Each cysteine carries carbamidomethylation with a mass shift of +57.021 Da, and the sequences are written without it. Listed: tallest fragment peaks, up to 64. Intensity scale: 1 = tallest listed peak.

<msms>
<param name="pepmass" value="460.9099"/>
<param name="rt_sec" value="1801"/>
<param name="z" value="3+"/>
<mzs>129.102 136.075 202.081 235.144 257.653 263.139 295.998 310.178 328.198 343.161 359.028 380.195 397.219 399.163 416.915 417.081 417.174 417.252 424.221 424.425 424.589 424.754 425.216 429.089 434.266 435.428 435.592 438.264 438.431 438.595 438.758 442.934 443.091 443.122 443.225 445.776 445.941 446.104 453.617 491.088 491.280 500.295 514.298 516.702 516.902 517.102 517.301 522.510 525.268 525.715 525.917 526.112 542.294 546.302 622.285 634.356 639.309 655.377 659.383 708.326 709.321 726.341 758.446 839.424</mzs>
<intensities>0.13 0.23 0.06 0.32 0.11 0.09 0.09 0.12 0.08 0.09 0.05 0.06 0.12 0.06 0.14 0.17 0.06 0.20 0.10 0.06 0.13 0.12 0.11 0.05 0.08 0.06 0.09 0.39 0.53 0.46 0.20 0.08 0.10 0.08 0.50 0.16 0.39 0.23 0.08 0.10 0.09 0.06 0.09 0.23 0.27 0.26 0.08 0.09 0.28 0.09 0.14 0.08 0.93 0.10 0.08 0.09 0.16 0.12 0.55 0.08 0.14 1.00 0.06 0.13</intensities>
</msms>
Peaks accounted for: 129.102: y1-H2O, 136.075: imm Y, 263.139: y4^2, 310.178: y2, 328.198: b3, 343.161: QDV internal, 417.174: SNTN internal, 424.221: y3, 425.216: b4-H2O, 443.225: b4, 514.298: a5, 525.268: y4, 542.294: b5, 622.285: y5-NH3, 639.309: y5, 655.377: b6, 708.326: y6-H2O, 709.321: y6-NH3, 726.341: y6, 839.424: y7
Peptide call: KAQDVISNTNYK
Estimated probability: 99%
Modifications: none | Mass error: +2.4 ppm | Explained intensity: 39% | Cleavages seen: 8 of 11 | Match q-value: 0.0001 | Protein match: Nebulin (Neb, A0A571BF58) | Position in protein: 1146-1157 | Species: Mus musculus | Order not shown by the fragments: K1-Q3, Y11-K12

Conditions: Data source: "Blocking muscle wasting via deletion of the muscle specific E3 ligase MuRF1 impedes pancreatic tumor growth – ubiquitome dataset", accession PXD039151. The sample was taken from Mus musculus. Tibialis anterior muscles pooled per group (3-6 mice), proteins extracted and trypsin digested, diGly (K-ε-GG) peptides enriched with the PTMScan Ubiquitin Remnant Motif kit, LC-MS/MS on Orbitrap Fusion Lumos. Proteolytic enzyme: trypsin. These are HCD spectra acquired on Orbitrap Fusion Lumos.